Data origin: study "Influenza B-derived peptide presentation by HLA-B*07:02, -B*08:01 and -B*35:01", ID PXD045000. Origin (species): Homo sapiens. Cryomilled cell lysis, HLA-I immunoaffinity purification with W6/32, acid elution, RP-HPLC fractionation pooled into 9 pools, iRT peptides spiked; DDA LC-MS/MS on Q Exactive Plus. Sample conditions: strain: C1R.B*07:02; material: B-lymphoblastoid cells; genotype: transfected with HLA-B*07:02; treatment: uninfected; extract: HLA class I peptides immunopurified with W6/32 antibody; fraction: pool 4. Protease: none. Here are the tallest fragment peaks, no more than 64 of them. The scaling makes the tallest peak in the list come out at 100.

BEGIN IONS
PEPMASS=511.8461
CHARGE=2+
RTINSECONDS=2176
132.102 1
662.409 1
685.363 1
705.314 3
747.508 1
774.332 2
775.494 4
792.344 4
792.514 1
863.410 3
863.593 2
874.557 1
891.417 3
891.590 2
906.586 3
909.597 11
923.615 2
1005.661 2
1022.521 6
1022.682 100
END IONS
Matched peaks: {"y1": 132.102, "b6-NH3": 662.409, "b7-NH3": 775.494, "b7": 792.514, "a8": 863.593, "b8-NH3": 874.557, "b8": 891.590, "y8-NH3": 906.586, "y8": 923.615, "precursor": 1022.682}
Potential peptides:
#1 VGRRPLLVL | low
#2 VPRGRLLVL | low
Precursor neutral mass: 1021.678 Da